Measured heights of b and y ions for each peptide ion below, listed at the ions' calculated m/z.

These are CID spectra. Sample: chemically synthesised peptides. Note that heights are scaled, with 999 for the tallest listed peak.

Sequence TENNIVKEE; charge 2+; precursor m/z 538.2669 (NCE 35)
231.098 236 b_2
277.103 194 y_2
345.140 42 b_3
400.219 69 b_7^2
405.198 874 y_3
423.222 97 y_7^2
459.183 208 b_4
464.740 250 b_8^2
487.743 28 y_8^2
504.266 999 y_4
572.267 472 b_5
617.350 153 y_5
671.336 416 b_6
731.393 125 y_6
799.431 166 b_7
845.436 555 y_7
928.473 305 b_8

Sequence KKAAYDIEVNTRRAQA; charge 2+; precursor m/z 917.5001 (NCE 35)
328.234 40 b_3
399.271 50 b_4
445.252 90 y_4
458.260 60 y_8^2
509.782 20 b_9^2
522.781 20 y_9^2
562.335 120 b_5
579.323 679 y_10^2
601.353 80 y_5
617.327 10 b_11^2
636.836 90 y_11^2
677.362 549 b_6
695.378 30 b_12^2
702.401 70 y_6
718.368 140 y_12^2
753.887 160 y_13^2
773.428 240 b_13^2
789.405 300 y_14^2
790.446 290 b_7
808.947 130 b_14^2
816.443 150 y_7
853.453 420 y_15^2
872.976 719 b_15^2
919.488 20 b_8
1018.557 60 b_9
1044.554 70 y_9
1132.600 10 b_10
1157.639 999 y_10
1233.647 30 b_11
1272.666 80 y_11
1389.749 120 b_12
1435.729 30 y_12
1577.803 50 y_14

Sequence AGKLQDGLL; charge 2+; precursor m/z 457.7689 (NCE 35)
132.102 90 y_1
185.626 50 b_4^2
245.186 80 y_2
257.161 220 b_3
302.207 40 y_3
335.680 20 b_7^2
370.245 110 b_4
392.222 450 b_8^2
393.740 50 y_7^2
417.234 160 y_4
422.250 70 y_8^2
498.303 310 b_5
545.293 40 y_5
613.330 130 b_6
658.377 110 y_6
670.352 140 b_7
783.436 999 b_8
786.472 30 y_7
843.493 20 y_8

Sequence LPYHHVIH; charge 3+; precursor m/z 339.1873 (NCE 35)
156.077 20 y_1
211.144 30 b_2
253.148 80 y_4^2
269.161 20 y_2
321.677 30 y_5^2
324.666 20 b_5^2
368.229 10 y_3
374.207 20 b_3
403.209 220 y_6^2
430.742 10 b_7^2
451.735 999 y_7^2
505.288 20 y_4
511.266 20 b_4